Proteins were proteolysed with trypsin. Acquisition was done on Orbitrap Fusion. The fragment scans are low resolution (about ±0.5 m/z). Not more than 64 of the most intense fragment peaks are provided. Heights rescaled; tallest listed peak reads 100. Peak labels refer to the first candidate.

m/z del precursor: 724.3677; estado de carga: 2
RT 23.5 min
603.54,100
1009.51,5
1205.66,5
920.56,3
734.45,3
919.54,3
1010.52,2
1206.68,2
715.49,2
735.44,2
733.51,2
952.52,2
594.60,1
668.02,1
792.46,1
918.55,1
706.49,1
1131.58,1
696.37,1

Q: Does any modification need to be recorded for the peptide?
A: Yes, it carries carbamidomethylation on C6 and carbamidomethylation on C8.

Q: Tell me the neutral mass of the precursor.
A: By the relation M = (m/z − 1.00728) × 2, M is 1446.721 Da.

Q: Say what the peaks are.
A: 1009.51 (y9); 1205.66 (y11); 603.54 (y11++); 1131.58 (b10); 715.49 (precursor-H2O++); 1010.52 (y9 iso1); 1206.68 (y11 iso1)

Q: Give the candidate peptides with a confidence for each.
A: {"IEPVGC[Carbamidomethyl]TC[Carbamidomethyl]TIVAK": 0.99}

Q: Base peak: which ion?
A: The signal at m/z 603.54 corresponds to y11++, namely the last 11 residues (PVGCTCTIVAK), charge 2+.